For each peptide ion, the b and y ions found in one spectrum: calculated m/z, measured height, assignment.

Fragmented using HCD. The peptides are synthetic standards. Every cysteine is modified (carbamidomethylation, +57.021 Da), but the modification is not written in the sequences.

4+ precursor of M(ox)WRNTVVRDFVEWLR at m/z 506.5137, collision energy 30
175.119: 270 y1;
237.645: 40 y3^2+;
288.203: 210 y2;
302.637: 30 b4^2+;
353.160: 150 b5^2+;
392.198: 70 b9^3+;
402.695: 20 b6^2+;
441.221: 60 b10^3+;
473.930: 20 y11^3+;
474.282: 720 y3;
560.799: 30 y8^2+;
563.978: 190 y13^3+;
579.284: 40 b13^3+;
587.793: 210 b9^2+;
603.325: 620 y4;
610.333: 1000 y9^2+;
626.004: 320 y14^3+;
659.867: 260 y10^2+;
661.327: 550 b10^2+;
705.314: 110 b5;
710.391: 80 y11^2+;
710.861: 320 b11^2+;
767.412: 40 y12^2+;
775.383: 120 b12^2+;
849.462: 10 y6

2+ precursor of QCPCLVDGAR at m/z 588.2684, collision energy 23
175.119: 30 y1;
289.096: 470 b2;
303.178: 120 y3;
386.149: 10 b3;
418.204: 210 y4;
444.224: 980 y8^2+;
517.273: 160 y5;
524.239: 60 y9^2+;
630.357: 90 y6;
758.332: 10 b6;
790.388: 40 y7;
887.440: 1000 y8

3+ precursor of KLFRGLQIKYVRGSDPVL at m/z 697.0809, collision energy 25
132.102: 274 y1;
231.170: 48 y2;
242.186: 48 b2;
328.223: 322 y3;
422.264: 97 b7^2+;
478.806: 113 b8^2+;
542.853: 226 b9^2+;
624.385: 81 b10^2+;
673.919: 32 b11^2+;
743.405: 32 y7;
751.970: 65 b12^2+;
842.473: 65 y8;
881.510: 1000 b15^2+;
924.528: 32 y16^2+;
930.036: 355 b16^2+;
956.604: 81 b8;
979.570: 532 b17^2+;
981.070: 65 y17^2+;
1005.536: 161 y9;
1133.631: 32 y10

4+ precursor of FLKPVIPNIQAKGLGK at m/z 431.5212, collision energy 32
147.113: 70 y1;
204.134: 150 y2;
261.160: 80 b2;
293.192: 20 b5^2+;
317.218: 30 y3;
342.542: 340 y10^3+;
351.219: 20 y7^2+;
374.240: 210 y4;
389.255: 50 b3;
407.761: 80 y8^2+;
413.259: 30 y12^3+;
464.782: 190 y9^2+;
486.307: 40 b4;
502.335: 140 y5;
513.309: 1000 y10^2+;
569.851: 20 y11^2+;
573.372: 210 y6;
585.376: 750 b5;
667.911: 10 y13^2+;
698.460: 80 b6;
701.430: 210 y7;
814.515: 200 y8;
928.557: 130 y9;
1025.610: 20 y10

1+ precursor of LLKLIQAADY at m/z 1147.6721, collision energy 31
182.081: 20 y1;
227.175: 160 b2;
297.108: 60 y2;
355.270: 320 b3;
439.182: 30 y4;
468.354: 1000 b4;
567.241: 80 y5;
581.438: 420 b5;
680.325: 30 y6;
709.497: 170 b6;
780.534: 180 b7;
793.409: 20 y7;
851.571: 110 b8;
921.504: 90 y8;
966.598: 150 b9;
1034.588: 10 y9

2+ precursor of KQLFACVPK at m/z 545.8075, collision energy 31
147.113: 140 y1;
244.166: 1000 y2;
257.161: 100 b2;
343.234: 80 y3;
361.189: 120 y6^2+;
370.245: 100 b3;
472.755: 140 b8^2+;
503.265: 80 y4;
517.313: 20 b4;
574.302: 180 y5;
588.350: 70 b5;
721.370: 450 y6;
748.381: 120 b6;
834.454: 750 y7;
847.449: 360 b7;
944.502: 60 b8;
962.513: 480 y8

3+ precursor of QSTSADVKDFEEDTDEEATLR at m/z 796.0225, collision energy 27
175.119: 519 y1;
216.098: 370 b2;
288.203: 185 y2;
389.251: 370 y3;
460.288: 629 y4;
589.330: 519 y5;
718.373: 667 y6;
833.400: 889 y7;
849.379: 444 y14^2+;
898.913: 481 y15^2+;
934.448: 667 y8;
956.426: 519 y16^2+;
991.945: 259 y17^2+;
1035.461: 519 y18^2+;
1049.475: 667 y9;
1085.985: 1000 y19^2+;
1129.501: 519 y20^2+;
1178.517: 704 y10;
1307.560: 222 y11;
1454.628: 111 y12;
1569.655: 296 y13

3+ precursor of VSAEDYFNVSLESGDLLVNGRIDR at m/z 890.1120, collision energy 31
175.119: 577 y1;
187.108: 289 b2;
258.145: 77 b3;
280.169: 115 y4^2+;
308.680: 154 y5^2+;
387.187: 96 b4;
502.214: 173 b5;
528.320: 289 y9^2+;
616.353: 289 y5;
657.860: 192 y12^2+;
722.381: 77 y13^2+;
730.395: 58 y6;
778.923: 212 y14^2+;
822.439: 1000 y15^2+;
871.973: 423 y16^2+;
928.995: 596 y17^2+;
1002.529: 711 y18^2+;
1084.061: 577 y19^2+;
1141.574: 442 y20^2+;
1206.095: 250 y21^2+;
1241.614: 231 y22^2+;
1285.130: 115 y23^2+

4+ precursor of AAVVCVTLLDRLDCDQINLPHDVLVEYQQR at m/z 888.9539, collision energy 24
143.081: 109 b2;
242.150: 618 b3;
341.218: 236 b4;
431.236: 18 y3;
501.249: 127 b5;
594.299: 55 y4;
599.834: 18 b11^2+;
600.317: 109 b6;
692.354: 164 y11^2+;
701.365: 36 b7;
723.342: 73 y5;
748.896: 18 y12^2+;
805.918: 91 y13^2+;
814.449: 36 b8;
822.410: 73 y6;
837.752: 36 y20^3+;
862.460: 55 y14^2+;
876.094: 164 y21^3+;
913.789: 200 y22^3+;
915.448: 55 b16^2+;
926.489: 73 y15^2+;
935.495: 73 y7;
951.484: 200 y23^3+;
984.003: 18 y16^2+;
985.166: 636 y24^3+;
1018.189: 436 y25^3+;
1042.560: 18 b10;
1064.018: 73 y17^2+;
1071.532: 1000 y26^3+;
1085.553: 18 b19^2+;
1104.555: 600 y27^3+;
1121.531: 36 y18^2+;
1137.578: 109 y28^3+;
1149.590: 36 y9;
1383.702: 73 y11

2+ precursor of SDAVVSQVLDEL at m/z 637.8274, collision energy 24
132.102: 500 y1;
203.066: 80 b2;
261.145: 150 y2;
274.103: 550 b3;
373.172: 1000 b4;
376.171: 240 y3;
472.240: 620 b5;
489.255: 260 y4;
559.272: 100 b6;
588.324: 260 y5;
687.331: 200 b7;
716.383: 110 y6;
786.399: 450 b8;
803.415: 460 y7;
899.483: 210 b9;
902.483: 190 y8;
1014.510: 120 b10;
1143.553: 220 b11

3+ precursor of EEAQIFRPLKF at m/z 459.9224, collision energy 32
166.086: 830 y1;
259.092: 120 b2;
294.181: 480 y2;
330.713: 200 y5^2+;
404.247: 460 y6^2+;
407.265: 40 y3;
460.789: 710 y7^2+;
504.318: 260 y4;
524.819: 150 y8^2+;
560.337: 280 y9^2+;
660.419: 410 y5;
807.488: 1000 y6;
920.572: 700 y7;
1048.630: 30 y8

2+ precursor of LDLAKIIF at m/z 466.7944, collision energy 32
166.086: 1000 y1;
229.118: 760 b2;
279.170: 140 y2;
342.202: 210 b3;
413.239: 230 b4;
520.349: 150 y4;
541.334: 650 b5;
591.386: 190 y5;
654.419: 690 b6;
767.503: 130 b7;
819.497: 100 y7